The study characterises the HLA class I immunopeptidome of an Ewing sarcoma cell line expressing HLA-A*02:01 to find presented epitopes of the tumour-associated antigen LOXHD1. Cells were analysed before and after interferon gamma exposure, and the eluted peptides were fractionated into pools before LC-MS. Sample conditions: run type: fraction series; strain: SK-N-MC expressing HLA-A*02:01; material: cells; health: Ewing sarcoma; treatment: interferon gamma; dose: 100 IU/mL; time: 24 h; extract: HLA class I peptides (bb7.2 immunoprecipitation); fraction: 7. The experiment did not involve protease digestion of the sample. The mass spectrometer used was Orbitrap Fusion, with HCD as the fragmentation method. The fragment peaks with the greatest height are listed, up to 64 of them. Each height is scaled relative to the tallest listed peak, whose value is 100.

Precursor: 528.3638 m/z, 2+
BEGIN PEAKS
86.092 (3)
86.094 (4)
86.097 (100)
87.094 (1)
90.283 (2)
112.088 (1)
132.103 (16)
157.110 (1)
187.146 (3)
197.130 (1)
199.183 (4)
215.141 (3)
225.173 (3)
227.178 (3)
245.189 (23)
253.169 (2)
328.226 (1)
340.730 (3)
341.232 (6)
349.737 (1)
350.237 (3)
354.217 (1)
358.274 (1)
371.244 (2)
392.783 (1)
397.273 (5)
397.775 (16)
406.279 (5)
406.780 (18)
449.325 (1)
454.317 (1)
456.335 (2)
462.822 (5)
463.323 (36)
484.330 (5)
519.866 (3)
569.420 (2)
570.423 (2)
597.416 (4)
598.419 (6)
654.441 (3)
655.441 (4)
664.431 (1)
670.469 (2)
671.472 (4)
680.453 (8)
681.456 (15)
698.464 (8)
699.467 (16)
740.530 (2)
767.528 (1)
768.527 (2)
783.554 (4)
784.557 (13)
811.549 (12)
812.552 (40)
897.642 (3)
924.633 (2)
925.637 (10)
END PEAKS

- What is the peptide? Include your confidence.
  RLTLLTLLL - confident, 99%

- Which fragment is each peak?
  86.097	L/I immonium
112.088	R-NH3 immonium
132.103	y1
187.146	internal-LT-CO
197.130	internal-LT-H2O
215.141	internal-LT
227.178	y2-H2O
245.189	y2
253.169	b2-NH3
328.226	internal-LTL
340.730	b6-H2O++
349.737	b6++
354.217	b3-NH3
358.274	y3
371.244	b3
397.273	b7-H2O++
406.279	b7++
456.335	a4
462.822	b8++
484.330	b4
569.420	a5
597.416	b5
670.469	a6
680.453	b6-H2O
698.464	b6
768.527	y7-H2O
783.554	a7
811.549	b7
924.633	b8